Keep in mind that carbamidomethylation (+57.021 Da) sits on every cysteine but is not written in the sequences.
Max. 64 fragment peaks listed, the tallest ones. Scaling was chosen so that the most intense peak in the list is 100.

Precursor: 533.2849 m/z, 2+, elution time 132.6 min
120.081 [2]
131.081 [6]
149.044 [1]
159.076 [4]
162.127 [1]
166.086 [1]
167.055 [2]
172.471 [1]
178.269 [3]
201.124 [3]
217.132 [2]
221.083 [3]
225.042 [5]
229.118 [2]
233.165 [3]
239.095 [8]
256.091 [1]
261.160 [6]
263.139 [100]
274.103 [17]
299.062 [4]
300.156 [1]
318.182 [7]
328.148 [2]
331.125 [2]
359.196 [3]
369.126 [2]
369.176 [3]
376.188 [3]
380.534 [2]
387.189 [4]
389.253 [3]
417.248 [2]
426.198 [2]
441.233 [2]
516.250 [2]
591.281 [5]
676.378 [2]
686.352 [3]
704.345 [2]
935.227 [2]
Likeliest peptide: SADIFLGVPF
Estimated confidence: 99%
Modified residues: none
Molecular formula: C52H76N10O14
Mass error: +0.9 ppm
Share of listed intensity explained: 75%
Bonds covered: 5 of 9
Peptide ends: one end was not made by the enzyme
Order taken from the database: S1-A2, F5-V8
Marked peaks: 263.14: y2; 274.10: b3; 318.18: internal FLG; 261.16: internal IF; 131.08: a2; 387.19: b4; 159.08: b2; 233.17: internal IF-CO; 201.12: internal DI-CO; 376.19: internal DIF; 369.18: b4-H2O; 686.35: b7-H2O; 120.08: Imm-F; 516.25: b5-H2O; 229.12: internal DI; 417.25: internal FLGV; 166.09: y1; 300.16: internal ADI; 256.09: b3-H2O

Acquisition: The analysed material came from Staphylococcus aureus. Proteins were subjected to digestion with trypsin. Data were collected on Orbitrap Fusion Lumos.